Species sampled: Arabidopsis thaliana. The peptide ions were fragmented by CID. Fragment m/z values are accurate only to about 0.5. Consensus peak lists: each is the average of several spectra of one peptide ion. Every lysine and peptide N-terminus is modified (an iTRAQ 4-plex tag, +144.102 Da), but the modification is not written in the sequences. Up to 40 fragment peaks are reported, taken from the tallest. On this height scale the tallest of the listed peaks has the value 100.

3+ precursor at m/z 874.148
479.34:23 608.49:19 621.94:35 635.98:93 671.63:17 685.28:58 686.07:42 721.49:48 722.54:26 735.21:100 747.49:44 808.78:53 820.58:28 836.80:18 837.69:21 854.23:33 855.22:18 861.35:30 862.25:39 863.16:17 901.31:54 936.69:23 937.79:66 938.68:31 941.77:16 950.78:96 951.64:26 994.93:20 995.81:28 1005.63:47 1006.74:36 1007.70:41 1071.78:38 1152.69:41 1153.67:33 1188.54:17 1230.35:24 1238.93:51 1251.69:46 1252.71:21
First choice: TSWLDNKHVVFGQVIEGMK
Confidence: 99%
Modifications: only the fixed ones
Formula: C111[13C]9H190N29[15N]3O31S
Calculated monoisotopic mass: 2619.4208 Da
Protein match: Peptidyl-prolyl cis-trans isomerase CYP20-3, chloroplastic (CYP20-3, P34791)
Organism: Arabidopsis thaliana
Fragment matches: b(10) 2+ = 735.21, b(14) 2+ = 950.78, b(8) 2+ = 635.98, y(14) 2+ = 937.79, b(9) 2+ = 685.28, b(13) 2+ = 901.31, b(11) 2+ = 808.78, y(5) = 721.49, y(8) = 1005.63, y(10) = 1251.69, b(5) = 747.49, y(9) = 1152.69, b(16) 2+ = 1071.78, y(8) isotope = 1006.74, y(9) isotope = 1153.67, b(6) = 861.35, y(6) = 820.58, y(5) isotope = 722.54, y(3) = 479.34, y(15) 2+ = 994.93, y(4) = 608.49, b(12) 2+ = 836.80, y(18) 2+ = 1188.54, b(14)-H2O 2+ = 941.77